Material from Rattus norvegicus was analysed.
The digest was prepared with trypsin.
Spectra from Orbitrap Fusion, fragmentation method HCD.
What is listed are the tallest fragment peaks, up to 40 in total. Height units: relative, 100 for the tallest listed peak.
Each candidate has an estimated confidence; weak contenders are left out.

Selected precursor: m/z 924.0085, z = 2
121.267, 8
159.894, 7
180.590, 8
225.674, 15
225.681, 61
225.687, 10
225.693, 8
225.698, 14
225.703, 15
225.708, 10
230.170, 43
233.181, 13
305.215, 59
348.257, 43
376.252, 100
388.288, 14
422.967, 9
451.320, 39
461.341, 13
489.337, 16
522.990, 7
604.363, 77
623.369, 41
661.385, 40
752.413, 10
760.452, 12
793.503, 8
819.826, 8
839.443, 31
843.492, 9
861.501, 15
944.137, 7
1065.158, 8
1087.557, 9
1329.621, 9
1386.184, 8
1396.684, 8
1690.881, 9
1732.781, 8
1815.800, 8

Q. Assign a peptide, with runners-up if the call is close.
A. [TMTpro]-AIDGVTFSEGDK[TMTpro]
Confidence in the match: confident, 99%

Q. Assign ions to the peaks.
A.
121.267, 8 unknown
159.894, 7 unknown
180.590, 8 unknown
225.674, 15 unknown
225.681, 61 unknown
225.687, 10 unknown
225.693, 8 unknown
225.698, 14 unknown
225.703, 15 unknown
225.708, 10 unknown
230.170, 43 unknown
233.181, 13 unknown
305.215, 59 whole tag
348.257, 43 a1
376.252, 100 b1
388.288, 14 unknown
422.967, 9 unknown
451.320, 39 y1
461.341, 13 a2
489.337, 16 b2
522.990, 7 unknown
604.363, 77 b3
623.369, 41 y3
661.385, 40 b4
752.413, 10 y4
760.452, 12 b5
793.503, 8 unknown
819.826, 8 unknown
839.443, 31 y5
843.492, 9 b6-H2O
861.501, 15 b6
944.137, 7 unknown
1065.158, 8 unknown
1087.557, 9 y7
1329.621, 9 unknown
1386.184, 8 unknown
1396.684, 8 b11
1690.881, 9 unknown
1732.781, 8 unknown
1815.800, 8 unknown

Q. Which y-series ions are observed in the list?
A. y1, y3, y4, y5 and y7.

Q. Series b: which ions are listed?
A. b1, b2, b3, b4, b5, b6 and b11.